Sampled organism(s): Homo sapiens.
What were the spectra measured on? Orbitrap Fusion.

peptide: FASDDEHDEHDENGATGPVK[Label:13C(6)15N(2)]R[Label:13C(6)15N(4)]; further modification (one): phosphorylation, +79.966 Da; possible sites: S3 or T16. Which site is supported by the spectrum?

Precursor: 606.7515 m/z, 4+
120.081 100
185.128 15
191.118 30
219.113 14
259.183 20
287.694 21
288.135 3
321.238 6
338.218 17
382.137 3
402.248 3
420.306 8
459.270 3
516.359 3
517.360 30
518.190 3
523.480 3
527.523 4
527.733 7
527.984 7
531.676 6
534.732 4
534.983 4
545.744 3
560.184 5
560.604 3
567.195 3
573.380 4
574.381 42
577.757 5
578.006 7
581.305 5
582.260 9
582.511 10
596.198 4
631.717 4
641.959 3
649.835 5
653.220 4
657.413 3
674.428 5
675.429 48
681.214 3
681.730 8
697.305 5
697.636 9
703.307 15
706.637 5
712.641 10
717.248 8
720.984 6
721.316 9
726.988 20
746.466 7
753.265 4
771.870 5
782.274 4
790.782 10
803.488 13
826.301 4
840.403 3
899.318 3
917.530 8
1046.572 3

Assigned site S3: FAS[Phospho]DDEHDEHDENGATGPVK[Label:13C(6)15N(2)]R[Label:13C(6)15N(4)]. Checked against y6++ at 338.218, y6 at 675.429 and y8 at 803.488: S3 fits, no fit for T16.

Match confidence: 99%
Peak assignments: immonium F 120.081, y6 675.429, y5 574.381, y4 517.360, a2 191.118, y5++ 287.694, y4++ 259.183, y6++ 338.218, y1 185.128, b2 219.113, y8 803.488, b14-H3PO4++ 790.782, prec-H3PO4++++ 13C 582.511, prec-H3PO4++++ 582.260, y9 917.530, y3 420.306, y7 746.466, y2 321.238, b14+++ 560.184, y12++ 649.835, y14++ 771.870, y11++ 581.305, b15-H3PO4++ 826.301, b5-H3PO4 518.190, y9++ 459.270, y8++ 402.248, b3-H3PO4 288.135, y17+++ 641.959, int. DEH 382.137, y6-H2O 657.413, b8-H3PO4 899.318, y15++ 840.403, y10 1046.572, y15+++ 560.604